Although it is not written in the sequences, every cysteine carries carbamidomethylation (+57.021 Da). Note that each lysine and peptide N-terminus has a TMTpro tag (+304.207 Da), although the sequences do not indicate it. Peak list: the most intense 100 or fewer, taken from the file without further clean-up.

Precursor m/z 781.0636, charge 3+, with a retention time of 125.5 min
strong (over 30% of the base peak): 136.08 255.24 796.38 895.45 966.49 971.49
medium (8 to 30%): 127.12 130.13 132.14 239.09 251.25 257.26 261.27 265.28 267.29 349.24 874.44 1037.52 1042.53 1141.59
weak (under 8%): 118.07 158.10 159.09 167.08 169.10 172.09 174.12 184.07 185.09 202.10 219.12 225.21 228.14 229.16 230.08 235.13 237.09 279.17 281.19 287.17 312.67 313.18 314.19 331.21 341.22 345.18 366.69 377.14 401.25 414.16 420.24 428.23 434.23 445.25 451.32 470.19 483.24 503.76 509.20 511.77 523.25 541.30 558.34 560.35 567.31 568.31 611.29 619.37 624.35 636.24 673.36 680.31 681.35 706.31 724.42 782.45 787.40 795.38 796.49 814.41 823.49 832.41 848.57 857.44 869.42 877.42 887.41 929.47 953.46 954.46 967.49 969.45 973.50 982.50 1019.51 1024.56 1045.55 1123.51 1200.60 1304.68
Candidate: DFGGDVAAYVAPSNDLNGVR (confidence 99%)
Monoisotopic mass: 2340.1671 Da
Intensity explained: 63%
Measured neutral mass: 2340.169 Da
Fragment assignments:
127.12	reporter
130.13	reporter
132.14	reporter
136.08	Imm-Y
158.10	y1-NH3
169.10	internal AP
185.09	internal PS
230.08	internal ND
331.21	y3
377.14	internal FGGD
414.16	internal PSND
420.24	b1
428.23	y4-NH3
445.25	y4
541.30	y5-NH3
558.34	y5
567.31	b2
568.31	b2 isotope
673.36	y6
681.35	b4
787.40	y7
796.38	b5
874.44	y8
895.45	b6
966.49	b7
967.49	b7 isotope
971.49	y9
1019.51	b8-H2O
1037.52	b8
1042.53	y10
1141.59	y11
1200.60	b9
1304.68	y12

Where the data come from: Species of origin: Cricetulus griseus. Conditions of this sample: run type: fraction series; strain: CHO-K1 GS; material: cells; extract: tryptic peptides, high pH reversed-phase fraction; fraction: fraction 2. Enzyme: trypsin. Analysis was carried out on timsTOF Pro.